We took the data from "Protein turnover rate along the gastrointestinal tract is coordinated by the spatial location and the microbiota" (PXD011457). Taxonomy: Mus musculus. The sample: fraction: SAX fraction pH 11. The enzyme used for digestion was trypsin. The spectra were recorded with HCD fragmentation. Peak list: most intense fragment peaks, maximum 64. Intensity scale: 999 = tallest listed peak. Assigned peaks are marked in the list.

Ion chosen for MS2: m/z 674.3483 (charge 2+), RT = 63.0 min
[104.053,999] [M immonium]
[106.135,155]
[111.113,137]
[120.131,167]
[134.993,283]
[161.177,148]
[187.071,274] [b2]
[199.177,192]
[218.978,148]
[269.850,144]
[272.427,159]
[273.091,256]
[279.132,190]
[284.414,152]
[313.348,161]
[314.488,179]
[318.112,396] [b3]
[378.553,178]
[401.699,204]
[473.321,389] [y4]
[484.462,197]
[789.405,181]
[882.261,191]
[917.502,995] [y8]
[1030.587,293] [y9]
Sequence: DAMITVEDGIRK - 90%
Molecular formula: C56H98N16O20S; Calculated mass: 1346.6864 Da; Mass error: -3.2 ppm; Share of listed intensity explained: 49%; Bond coverage: 4 of 11; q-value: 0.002; Protein match: Epidermal growth factor receptor kinase substrate 8 (Eps8, Q08509); Protein positions: 79-90; Species: Mus musculus; Precursor neutral mass: 1346.682 Da; Order taken from the database: D1-A2, T5-D8, G9-K12